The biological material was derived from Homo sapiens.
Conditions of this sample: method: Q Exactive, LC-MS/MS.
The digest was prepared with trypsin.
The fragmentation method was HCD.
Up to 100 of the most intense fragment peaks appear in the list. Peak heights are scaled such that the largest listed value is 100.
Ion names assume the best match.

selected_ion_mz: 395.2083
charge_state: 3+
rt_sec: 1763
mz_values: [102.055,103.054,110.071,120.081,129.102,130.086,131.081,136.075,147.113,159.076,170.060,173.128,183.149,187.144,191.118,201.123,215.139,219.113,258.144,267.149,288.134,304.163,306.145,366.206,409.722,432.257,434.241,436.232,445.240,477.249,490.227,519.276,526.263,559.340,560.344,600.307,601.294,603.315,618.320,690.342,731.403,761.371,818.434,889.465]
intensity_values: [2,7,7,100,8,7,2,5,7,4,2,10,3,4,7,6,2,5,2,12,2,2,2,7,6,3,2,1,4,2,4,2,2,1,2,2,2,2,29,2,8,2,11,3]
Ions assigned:
Imm-F: 120.08
y5: 618.32
a2: 267.15
y7: 818.43
internal-SI-CO: 173.13
y6: 731.40
y1-H2O: 129.10
internal-FA-CO: 191.12
y1-NH3: 130.09
y1: 147.11
y6++: 366.21
y7++: 409.72
internal-SI: 201.12
internal-FA: 219.11
y8++: 445.24
internal-AS: 159.08
y8: 889.47
y3: 432.26
internal-AS-CO: 131.08
internal-FAS-H2O: 288.13
y2-H2O: 258.14
Imm-E: 102.06
y5-H2O: 600.31
y5-NH3: 601.29
internal-FAS: 306.15
y8-H2O++: 436.23
Candidate sequences:
* FFASIGEREK	confident, 99%
Modified residues: none; Molecular formula: C54H82N14O16; Error: -0.2 ppm; Explained intensity: 83%; Bonds covered: 6 of 9